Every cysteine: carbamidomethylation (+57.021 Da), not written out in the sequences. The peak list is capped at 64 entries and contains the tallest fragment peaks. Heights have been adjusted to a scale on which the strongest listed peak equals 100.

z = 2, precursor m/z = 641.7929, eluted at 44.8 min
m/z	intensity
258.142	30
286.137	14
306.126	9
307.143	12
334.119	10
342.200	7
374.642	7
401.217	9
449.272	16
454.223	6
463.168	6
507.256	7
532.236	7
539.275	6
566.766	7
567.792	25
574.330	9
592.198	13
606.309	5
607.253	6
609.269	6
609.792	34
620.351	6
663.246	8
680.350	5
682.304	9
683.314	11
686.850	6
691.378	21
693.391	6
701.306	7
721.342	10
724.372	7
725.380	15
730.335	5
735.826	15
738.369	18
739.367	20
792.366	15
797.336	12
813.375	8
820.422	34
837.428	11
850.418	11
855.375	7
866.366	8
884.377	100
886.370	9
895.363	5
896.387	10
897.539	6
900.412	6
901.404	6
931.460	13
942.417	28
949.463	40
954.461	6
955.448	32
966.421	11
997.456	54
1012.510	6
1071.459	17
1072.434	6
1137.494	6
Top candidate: M(ox)WEEAISLCK
Confidence in the match: very strong, 99%
Formula: C55H87N13O18S2 | Calculated monoisotopic mass: 1281.5733 Da | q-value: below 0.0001 | Species: Homo sapiens | Precursor neutral mass: 1281.571 Da
Ion assignments: a2 (306.126); y2 (307.143); b2 (334.119); b3 (463.168); y4 (507.256); b4 (592.198); parent-CH4SO^2 (609.792); y5 (620.351); b5 (663.246); y6 (691.378); y7 (820.422); y8-H2O (931.460); y8 (949.463)

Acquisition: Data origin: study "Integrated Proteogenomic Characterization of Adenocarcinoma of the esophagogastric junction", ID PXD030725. The sample derives from Homo sapiens. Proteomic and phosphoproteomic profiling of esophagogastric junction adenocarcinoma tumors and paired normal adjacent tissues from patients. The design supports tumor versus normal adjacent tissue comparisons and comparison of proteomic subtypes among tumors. Experimental condition: material: esophagogastric junction tissue. The peptides result from digestion with trypsin. Mass spectrometer: autoflex.